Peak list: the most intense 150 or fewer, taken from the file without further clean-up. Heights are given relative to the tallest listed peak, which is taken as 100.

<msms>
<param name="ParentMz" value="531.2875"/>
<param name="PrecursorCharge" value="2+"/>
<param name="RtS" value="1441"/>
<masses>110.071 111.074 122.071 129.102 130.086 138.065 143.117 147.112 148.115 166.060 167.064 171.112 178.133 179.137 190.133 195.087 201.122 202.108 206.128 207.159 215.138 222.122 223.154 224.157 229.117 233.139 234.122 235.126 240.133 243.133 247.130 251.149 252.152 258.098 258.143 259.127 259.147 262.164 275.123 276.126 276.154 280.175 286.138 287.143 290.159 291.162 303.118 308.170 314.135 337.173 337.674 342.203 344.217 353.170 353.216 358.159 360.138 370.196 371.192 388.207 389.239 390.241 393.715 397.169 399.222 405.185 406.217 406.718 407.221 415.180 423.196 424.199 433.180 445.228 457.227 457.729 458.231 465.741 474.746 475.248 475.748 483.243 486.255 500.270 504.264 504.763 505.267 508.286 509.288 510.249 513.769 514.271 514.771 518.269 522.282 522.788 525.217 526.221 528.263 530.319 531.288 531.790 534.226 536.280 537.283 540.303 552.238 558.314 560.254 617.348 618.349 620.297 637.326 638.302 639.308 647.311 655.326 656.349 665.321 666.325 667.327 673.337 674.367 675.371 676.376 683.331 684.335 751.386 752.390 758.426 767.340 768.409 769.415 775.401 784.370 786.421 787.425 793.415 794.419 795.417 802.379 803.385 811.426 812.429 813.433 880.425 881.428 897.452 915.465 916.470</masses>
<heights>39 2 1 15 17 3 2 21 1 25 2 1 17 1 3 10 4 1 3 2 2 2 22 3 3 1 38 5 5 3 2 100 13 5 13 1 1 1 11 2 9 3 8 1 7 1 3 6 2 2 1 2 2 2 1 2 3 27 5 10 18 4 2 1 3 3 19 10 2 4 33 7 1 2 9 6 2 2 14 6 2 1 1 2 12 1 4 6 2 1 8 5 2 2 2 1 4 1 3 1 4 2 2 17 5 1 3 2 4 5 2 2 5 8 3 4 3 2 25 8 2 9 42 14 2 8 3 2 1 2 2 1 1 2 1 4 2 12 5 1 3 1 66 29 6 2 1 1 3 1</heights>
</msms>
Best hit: LHHGIDLEK (prob. 99%)
Monoisotopic mass: 1060.5665 Da | Protein match: Aspartate--tRNA ligase, cytoplasmic (DARS1, P14868) | Location: 443-451 | Observed mass: 1060.560 Da | Stretches of unproven order: none
Ions assigned: y1 +K 147.112; y2 +E 276.154; y3 +L 389.239; y4 +D 504.264; y5 +I 617.348; y6 +G 674.367; y7 +H 811.426; y7++ 406.217; y8++ +H 474.746; b2 +LH 251.149; b3 +H 388.207; b4 +G 445.228; b5 +I 558.314; b6 +D 673.337; b6++ 337.173; b7 +L 786.421; b7++ 393.715; b8 +E 915.465; y1-H2O 129.102; y1-NH3 130.086; y2-H2O 258.143; y2-NH3 259.127; y4-H2O 486.255; y7-H2O 793.415; y8-H2O++ 465.741; b2-H2O 233.139; b3-H2O 370.196; b5-H2O 540.303; b6-H2O 655.326; b7-H2O 768.409; b8-H2O 897.452; a2 223.154; a5 530.319; a7 758.426; precursor-H2O++ 522.282; precursor++ 531.288; internal-GI-CO 143.117; internal-GI 171.112; internal-HG 195.087; internal-ID-CO 201.122; internal-LE-CO 215.138; internal-ID 229.117; internal-LE 243.133; internal-HH-CO 247.130; internal-HH 275.123; internal-GID 286.138; internal-HGI 308.170; internal-IDL 342.203; internal-DLE 358.159; internal-GIDL 399.222; internal-HGID 423.196; imm H 110.071; imm H 13C 111.074; y1 13C 148.115; a2 13C 224.157; b2 13C 252.152; y2-H2O 13C 259.147; internal-HH 13C 276.126; internal-GID 13C 287.143; b6++ 13C 337.674; y3 13C 390.241; y7++ 13C 406.718; y7++ 13C2 407.221; internal-HGID 13C 424.199; y8++ 13C 475.248; y8++ 13C2 475.748; y4 13C 505.267; precursor-H2O++ 13C 522.788; precursor++ 13C 531.790; y5 13C 618.349; y6 13C 675.371; y6 13C2 676.376; b7-H2O 13C 769.415; b7 13C 787.425; y7-H2O 13C 794.419; y7-H2O 13C2 795.417; y7 13C 812.429; y7 13C2 813.433; b8 13C 916.470

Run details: The biological source of the sample is Homo sapiens. Fragmentation type: HCD.